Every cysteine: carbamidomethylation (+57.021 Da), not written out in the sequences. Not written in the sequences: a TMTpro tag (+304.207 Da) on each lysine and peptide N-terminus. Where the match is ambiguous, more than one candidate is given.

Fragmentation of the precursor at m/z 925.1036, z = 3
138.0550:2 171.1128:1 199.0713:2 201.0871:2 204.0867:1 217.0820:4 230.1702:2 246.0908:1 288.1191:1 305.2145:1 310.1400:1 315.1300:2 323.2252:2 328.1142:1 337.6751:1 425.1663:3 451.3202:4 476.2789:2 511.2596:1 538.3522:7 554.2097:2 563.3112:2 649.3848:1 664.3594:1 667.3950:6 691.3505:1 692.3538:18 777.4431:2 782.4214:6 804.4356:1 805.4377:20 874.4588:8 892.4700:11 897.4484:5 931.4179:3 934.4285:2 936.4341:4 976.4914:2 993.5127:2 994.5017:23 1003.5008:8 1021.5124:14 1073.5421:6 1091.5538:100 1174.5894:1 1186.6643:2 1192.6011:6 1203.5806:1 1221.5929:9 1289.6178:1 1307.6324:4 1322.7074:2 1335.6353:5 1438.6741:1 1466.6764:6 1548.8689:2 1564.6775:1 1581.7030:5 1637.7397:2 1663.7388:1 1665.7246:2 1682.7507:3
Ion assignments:
- 199.0713: internal SE-H2O
- 201.0871: internal EA
- 217.0820: internal SE
- 246.0908: internal NM
- 288.1191: internal SEA
- 305.2145: intact tag
- 310.1400: internal PPD
- 315.1300: internal AEN
- 328.1142: internal PDD
- 425.1663: internal PPDD
- 451.3202: y1
- 476.2789: b2
- 538.3522: y2
- 554.2097: internal PPDDE
- 563.3112: b3
- 649.3848: y3-H2O
- 664.3594: a4
- 667.3950: y3
- 692.3538: b4
- 777.4431: a5
- 782.4214: y4
- 805.4377: b5
- 874.4588: b6-H2O
- 892.4700: b6
- 897.4484: y5
- 976.4914: y6-H2O
- 993.5127: a7
- 994.5017: y6
- 1003.5008: b7-H2O
- 1021.5124: b7
- 1073.5421: y7-H2O
- 1091.5538: y7
- 1174.5894: y8-H2O
- 1192.6011: y8
- 1203.5806: b9-H2O
- 1221.5929: b9
- 1289.6178: y9-H2O
- 1307.6324: y9
- 1335.6353: b10
- 1438.6741: y10
- 1466.6764: b11
- 1564.6775: b12-NH3
- 1581.7030: b12
- 1663.7388: y12-H2O
- 1665.7246: b13-NH3
- 1682.7507: b13
Interpretation: GNSELSEAENMDTPPDDESK, probability 0.99
Modifications: only the fixed ones
Molecular formula: C101[13C]14H183N25[15N]4O47S
Intensity explained: 92%
Backbone bonds with an ion: 17 of 19
Protein match: Interleukin enhancer-binding factor 3 (Ilf3, Q9JIL3)
Residues: 55-74
Taxon: Rattus norvegicus
Precursor neutral mass: 2772.289 Da

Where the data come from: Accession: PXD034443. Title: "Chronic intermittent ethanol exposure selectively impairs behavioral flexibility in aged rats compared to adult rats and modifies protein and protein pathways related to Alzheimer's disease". The sample was obtained from Rattus norvegicus. Conditions of this sample: material: hippocampus; time: young adult (8 weeks old at start); tmt mix: ethanol gavage and water gavage rats; fraction: 1. Protease used: trypsin. The peptides were measured on Q Exactive HF.